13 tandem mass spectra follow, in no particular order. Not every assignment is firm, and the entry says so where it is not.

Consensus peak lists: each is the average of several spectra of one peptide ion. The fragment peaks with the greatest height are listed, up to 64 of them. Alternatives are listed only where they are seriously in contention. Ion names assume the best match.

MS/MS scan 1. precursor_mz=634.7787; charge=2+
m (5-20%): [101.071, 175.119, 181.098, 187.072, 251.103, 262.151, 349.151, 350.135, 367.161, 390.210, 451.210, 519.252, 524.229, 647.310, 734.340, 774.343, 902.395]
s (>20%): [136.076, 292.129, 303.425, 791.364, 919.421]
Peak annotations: immonium Q (101.071), immonium Y (136.076), y1 (175.119), b2 (187.072), y2 (262.151), internal YQ (292.129), internal YQG (349.151), b3 (350.135), y3 (390.210), y8-18(2+) (451.210), y4 (519.252), y5 (647.310), y6 (734.340), y7-17 (774.343), y7 (791.364), y8-17 (902.395), y8 (919.421)
Best match: ADYQGSQEQSR (high)

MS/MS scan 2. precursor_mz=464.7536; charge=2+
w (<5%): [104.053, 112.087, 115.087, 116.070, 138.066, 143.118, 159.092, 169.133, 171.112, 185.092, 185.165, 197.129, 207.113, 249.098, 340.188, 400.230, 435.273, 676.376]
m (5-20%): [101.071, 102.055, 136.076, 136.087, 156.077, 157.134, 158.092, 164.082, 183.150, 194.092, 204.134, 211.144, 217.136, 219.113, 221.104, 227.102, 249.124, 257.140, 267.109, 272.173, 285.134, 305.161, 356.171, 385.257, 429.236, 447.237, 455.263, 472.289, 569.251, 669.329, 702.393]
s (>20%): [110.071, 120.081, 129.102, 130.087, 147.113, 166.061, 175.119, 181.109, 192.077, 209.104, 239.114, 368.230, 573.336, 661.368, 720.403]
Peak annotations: immonium H (110.071), immonium R-17 (112.087), immonium F (120.081), y1-17 (158.092), y1 (175.119), a2 (181.109), internal PI-28 (183.150), internal SP (185.092), b2 (209.104), internal PI (211.144), internal FT (249.124), internal HF-28 (257.140), internal HF (285.134), b3 (356.171), y3-17 (368.230), y3 (385.257), y7(2+) (429.236), y4-17 (455.263), y4 (472.289), y5 (573.336), y6-18 (702.393), y6 (720.403)
Best match: AHFTSPIR (high)

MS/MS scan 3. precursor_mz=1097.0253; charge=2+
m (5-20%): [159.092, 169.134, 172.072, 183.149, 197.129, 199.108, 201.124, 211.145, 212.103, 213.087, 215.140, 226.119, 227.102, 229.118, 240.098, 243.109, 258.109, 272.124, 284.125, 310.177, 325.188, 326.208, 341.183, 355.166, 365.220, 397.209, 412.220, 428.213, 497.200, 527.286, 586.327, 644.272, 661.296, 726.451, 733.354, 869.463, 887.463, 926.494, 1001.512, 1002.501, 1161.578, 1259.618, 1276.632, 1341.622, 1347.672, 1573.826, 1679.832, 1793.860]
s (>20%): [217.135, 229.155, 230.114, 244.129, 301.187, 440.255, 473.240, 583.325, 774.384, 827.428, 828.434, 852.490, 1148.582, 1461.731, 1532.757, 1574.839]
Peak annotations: a3 (244.129), b3 (272.124), y2 (310.177), y3 (473.240), b5-17 (497.200), y4 (586.327), b6-17 (644.272), b6 (661.296), y6 (774.384), y7 (887.463), y8 (1001.512), y8 iso1 (1002.501), y9 (1148.582), y10-17 (1259.618), y10 (1276.632), y11 (1347.672), y12 (1461.731), y13 (1532.757), y14 (1679.832), y15 (1793.860)
Best match: AAEQNFANAQFNLGMLYYK (high)

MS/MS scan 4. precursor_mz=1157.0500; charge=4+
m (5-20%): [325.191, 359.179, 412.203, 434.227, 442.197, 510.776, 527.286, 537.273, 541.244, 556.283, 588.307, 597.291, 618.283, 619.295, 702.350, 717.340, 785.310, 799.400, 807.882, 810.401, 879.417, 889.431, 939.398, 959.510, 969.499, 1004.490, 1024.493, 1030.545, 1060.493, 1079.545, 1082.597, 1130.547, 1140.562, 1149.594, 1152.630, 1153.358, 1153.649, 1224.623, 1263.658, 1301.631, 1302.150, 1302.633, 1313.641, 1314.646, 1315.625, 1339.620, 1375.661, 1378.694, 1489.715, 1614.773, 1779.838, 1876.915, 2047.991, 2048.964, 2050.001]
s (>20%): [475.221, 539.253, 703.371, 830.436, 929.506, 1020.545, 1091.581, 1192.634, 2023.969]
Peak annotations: internal PLN (325.191), internal PWQ (412.203), y4 (434.227), internal PGTGE (442.197), y9(2+) (510.776), internal PWQE (541.244), y11-17(2+) (588.307), y5 (597.291), internal PWQEED (785.310), b15(2+) (807.882), y7 (810.401), b16(2+) (889.431), y9 (1020.545), y18(2+) (1024.493), y10 (1091.581), y11 (1192.634), y12 (1263.658), y24(2+) (1301.631), y24(2+) iso1 (1302.150), y24(2+) iso2 (1302.633), y13 (1378.694), y14-18 (1489.715), b15 (1614.773), b17 (1876.915), b18 (2023.969), y18 (2047.991), y18 iso1 (2048.964), y18 iso2 (2050.001)
Best match: AANEVGAWVIHYSTDYVFPGTGEIPWQEEDATAPLNVYGETK (fairly high)

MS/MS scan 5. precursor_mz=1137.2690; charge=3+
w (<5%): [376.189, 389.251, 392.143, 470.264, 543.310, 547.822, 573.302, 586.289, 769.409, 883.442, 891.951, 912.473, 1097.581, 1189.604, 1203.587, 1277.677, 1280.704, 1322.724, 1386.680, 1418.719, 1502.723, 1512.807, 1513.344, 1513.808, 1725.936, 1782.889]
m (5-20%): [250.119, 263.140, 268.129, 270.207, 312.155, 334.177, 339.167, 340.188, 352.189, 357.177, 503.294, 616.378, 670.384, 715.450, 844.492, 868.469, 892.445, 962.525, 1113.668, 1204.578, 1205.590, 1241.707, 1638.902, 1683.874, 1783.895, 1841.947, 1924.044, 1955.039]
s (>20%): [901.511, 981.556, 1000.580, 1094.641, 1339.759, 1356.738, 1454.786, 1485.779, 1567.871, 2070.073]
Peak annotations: internal PEL (340.188), internal PTSA (357.177), internal LFD (376.189), y3 (389.251), internal FDE (392.143), internal PTSAL (470.264), y4 (503.294), y5 (616.378), y12(2+) (670.384), y6 (715.450), y7 (844.492), y8 (901.511), y18(2+) (962.525), y9 (1000.580), y10 (1113.668), y12-17 (1322.724), y12 (1339.759), y13 (1454.786), y14 (1567.871), y15 (1638.902), y16 (1725.936), y18 (1924.044)
Best match: ALAMR(cit)PEVILFDEPTSALDPELVGEVLNTIR (fairly high)

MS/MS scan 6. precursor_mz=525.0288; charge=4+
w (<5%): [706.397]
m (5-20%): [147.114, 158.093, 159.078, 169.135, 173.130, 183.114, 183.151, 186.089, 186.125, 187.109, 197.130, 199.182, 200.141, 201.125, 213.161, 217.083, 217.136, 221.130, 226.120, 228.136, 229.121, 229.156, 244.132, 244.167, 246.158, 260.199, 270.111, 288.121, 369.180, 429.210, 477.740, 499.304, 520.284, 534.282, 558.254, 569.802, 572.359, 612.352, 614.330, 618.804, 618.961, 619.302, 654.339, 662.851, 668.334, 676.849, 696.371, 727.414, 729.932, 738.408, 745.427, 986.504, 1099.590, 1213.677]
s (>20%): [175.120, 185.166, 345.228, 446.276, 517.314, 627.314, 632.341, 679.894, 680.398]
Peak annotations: a2 (158.093), internal TV-28 (173.130), y1 (175.120), internal TV-18 (183.114), internal VL-28 (185.166), b2 (186.089), internal NI-28 (200.141), internal TV (201.125), internal VL (213.161), internal NI (228.136), internal LD (229.121), internal KD (244.132), y2 (246.158), internal DAT-18 (270.111), internal DAT (288.121), y3 (345.228), b4 (429.210), y4 (446.276), b9(2+) (477.740), y5-18 (499.304), y5 (517.314), b10(2+) (534.282), b5 (558.254), b11(2+) (569.802), y6-18 (614.330), b12-17(2+) (618.804), b12(2+) (627.314), y6 (632.341), b13-17(2+) (668.334), b13(2+) (676.849), y7-18 (727.414), y7 (745.427)
Best match: ANKDEGPKNIADVLDATVAR (high)

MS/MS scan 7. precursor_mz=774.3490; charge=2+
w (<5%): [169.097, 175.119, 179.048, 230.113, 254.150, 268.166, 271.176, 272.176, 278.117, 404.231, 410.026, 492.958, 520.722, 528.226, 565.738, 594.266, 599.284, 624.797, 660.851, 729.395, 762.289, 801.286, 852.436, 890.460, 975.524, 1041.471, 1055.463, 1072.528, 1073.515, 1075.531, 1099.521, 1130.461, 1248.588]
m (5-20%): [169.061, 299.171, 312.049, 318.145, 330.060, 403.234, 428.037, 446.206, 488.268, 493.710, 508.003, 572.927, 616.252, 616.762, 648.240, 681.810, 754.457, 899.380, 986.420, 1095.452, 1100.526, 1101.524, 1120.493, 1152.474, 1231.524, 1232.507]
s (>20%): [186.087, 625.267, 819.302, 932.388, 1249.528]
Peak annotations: b2-17 (169.061), b2 (186.087), internal LPG (268.166), a3 (271.176), b3 (299.171), internal PGY (318.145), y12(2+) (625.267), y6 (648.240), y13(2+) (681.810), b7 (729.395), y7 (762.289), y8 (819.302), y9 (932.388), y10 (1095.452), y11 (1152.474), y12-18 (1231.524), y12-17 (1232.507), y12 (1249.528)
Best match: ANLPGYLGNC(cam)HSSGT (high)

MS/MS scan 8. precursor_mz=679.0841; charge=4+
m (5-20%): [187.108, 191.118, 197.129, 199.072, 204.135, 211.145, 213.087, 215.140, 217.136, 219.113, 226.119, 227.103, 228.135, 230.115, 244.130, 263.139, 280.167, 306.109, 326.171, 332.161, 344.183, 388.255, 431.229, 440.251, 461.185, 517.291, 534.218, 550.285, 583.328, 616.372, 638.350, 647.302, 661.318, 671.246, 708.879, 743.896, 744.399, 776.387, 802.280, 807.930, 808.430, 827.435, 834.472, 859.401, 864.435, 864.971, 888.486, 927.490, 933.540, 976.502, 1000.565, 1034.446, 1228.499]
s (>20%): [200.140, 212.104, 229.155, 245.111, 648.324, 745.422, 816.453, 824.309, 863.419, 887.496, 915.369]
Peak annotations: y4 (517.291), y5 (648.324), y23(4+) (661.318), b6 (671.246), y6 (776.387), b7 (802.280), y14(2+) (807.930), y14(2+) iso1 (808.430), y7 (863.419), y7 iso1 (864.435), b8 (915.369), y8 (976.502), b11 (1228.499)
Best match: AMSEHDMLPSEPVTIVLSQMGWVR (fairly high)

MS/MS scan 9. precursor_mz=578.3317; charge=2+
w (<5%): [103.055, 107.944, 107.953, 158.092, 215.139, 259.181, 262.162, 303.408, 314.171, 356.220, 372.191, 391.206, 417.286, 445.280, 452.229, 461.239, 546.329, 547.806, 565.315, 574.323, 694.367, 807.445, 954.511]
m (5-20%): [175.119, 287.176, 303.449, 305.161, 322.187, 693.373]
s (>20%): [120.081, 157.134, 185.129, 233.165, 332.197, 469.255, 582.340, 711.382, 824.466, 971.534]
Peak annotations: immonium F (120.081), a2 (157.134), y1-17 (158.092), y1 (175.119), b2 (185.129), y2-17 (305.161), y2 (322.187), b3 (332.197), internal LEL (356.220), a4 (417.286), b4 (445.280), y3-17 (452.229), y3 (469.255), a5 (546.329), y4-17 (565.315), b5 (574.323), y4 (582.340), y5-18 (693.373), y5-18 iso1 (694.367), y5 (711.382), y6-17 (807.445), y6 (824.466), y7-17 (954.511), y7 (971.534)
Best match: ALFLELFFR (high)

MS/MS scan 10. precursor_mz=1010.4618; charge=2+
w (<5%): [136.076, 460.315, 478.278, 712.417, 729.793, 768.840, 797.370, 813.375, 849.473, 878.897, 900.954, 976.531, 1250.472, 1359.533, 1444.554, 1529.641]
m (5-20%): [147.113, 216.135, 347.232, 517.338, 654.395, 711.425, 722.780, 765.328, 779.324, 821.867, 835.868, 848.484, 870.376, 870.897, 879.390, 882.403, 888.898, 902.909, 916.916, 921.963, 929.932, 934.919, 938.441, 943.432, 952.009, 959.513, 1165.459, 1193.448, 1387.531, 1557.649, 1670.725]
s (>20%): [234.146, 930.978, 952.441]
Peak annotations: immonium Y (136.076), y1 (147.113), y2-18 (216.135), y2 (234.146), y3 (347.232), y4 (460.315), y5 (517.338), y6 (654.395), y7 (711.425), y7 iso1 (712.417), y8 (848.484), y8 iso1 (849.473), y9-17 (959.513), y9 (976.531)
Best match: AC(cam)GAVDYFC(cam)QHGHGLISK (high)

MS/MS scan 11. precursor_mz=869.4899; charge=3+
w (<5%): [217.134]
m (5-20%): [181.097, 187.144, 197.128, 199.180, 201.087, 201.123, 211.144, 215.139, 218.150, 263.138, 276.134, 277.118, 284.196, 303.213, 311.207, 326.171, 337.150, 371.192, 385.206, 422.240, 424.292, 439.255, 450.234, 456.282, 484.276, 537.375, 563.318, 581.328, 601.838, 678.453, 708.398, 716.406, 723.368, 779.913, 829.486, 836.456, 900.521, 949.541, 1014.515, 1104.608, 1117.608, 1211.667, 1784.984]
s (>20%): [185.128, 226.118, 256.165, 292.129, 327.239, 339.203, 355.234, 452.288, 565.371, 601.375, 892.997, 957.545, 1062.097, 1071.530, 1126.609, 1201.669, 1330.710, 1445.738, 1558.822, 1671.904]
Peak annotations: b2 (185.128), internal PQ (226.118), b3 (256.165), internal FGA (276.134), internal LAV (284.196), y2 (303.213), internal VEP (326.171), a4 (327.239), internal PQI (339.203), b4 (355.234), internal ALDA (371.192), internal PQIL (452.288), a5 (456.282), b5 (484.276), b6-18 (563.318), internal PQILL (565.371), b6 (581.328), y5 (601.375), internal PQILLL (678.453), y6 (716.406), y13(2+) (723.368), y14(2+) (779.913), y7 (829.486), y15(2+) (836.456), y16(2+) (892.997), y8 (900.521), y17(2+) (949.541), y9 (957.545), y19(2+) (1062.097), y10 (1104.608), y20-18(2+) (1117.608), y20(2+) (1126.609), y11 (1201.669), y22(2+) (1211.667), y12 (1330.710), y13 (1445.738), y14 (1558.822), y15 (1671.904), y16 (1784.984)
Best match: ALAVEPQILLLDEPFGALDAQVRK (high)

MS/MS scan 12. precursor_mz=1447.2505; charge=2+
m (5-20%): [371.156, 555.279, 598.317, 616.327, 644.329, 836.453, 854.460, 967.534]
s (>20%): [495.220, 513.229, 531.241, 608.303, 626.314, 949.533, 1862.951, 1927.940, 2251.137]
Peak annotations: b6-18 (513.229), b6 (531.241), a7 (616.327), b7-18 (626.314), b7 (644.329), b9-18 (836.453), b9 (854.460), b10-18 (949.533), b10 (967.534), y18-64 (1862.951)
Best match: AATEGTIPLIPGISTVSELM(ox)LGMDYGLK (low) / AATEGTIPLIPGISTVSELMLGM(ox)DYGLK (very low)

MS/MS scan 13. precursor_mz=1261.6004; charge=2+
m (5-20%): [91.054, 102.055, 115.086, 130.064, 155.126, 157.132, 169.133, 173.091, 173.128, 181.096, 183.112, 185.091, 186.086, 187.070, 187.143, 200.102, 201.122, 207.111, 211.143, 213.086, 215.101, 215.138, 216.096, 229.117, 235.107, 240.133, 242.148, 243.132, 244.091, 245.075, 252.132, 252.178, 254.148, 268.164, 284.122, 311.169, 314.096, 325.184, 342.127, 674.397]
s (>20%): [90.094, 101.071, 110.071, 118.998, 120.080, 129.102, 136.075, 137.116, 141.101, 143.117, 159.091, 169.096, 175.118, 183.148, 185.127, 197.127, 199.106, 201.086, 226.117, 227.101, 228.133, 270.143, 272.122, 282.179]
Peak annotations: immonium Q (101.071), immonium E (102.055), a2 (173.091), y1 (175.118), b2 (201.086), b3 (272.122), y6 (674.397)
Best match: AEAVCSQDAMDDIILASDVVMVAR (low)

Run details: Organism: Escherichia coli. These are HCD spectra.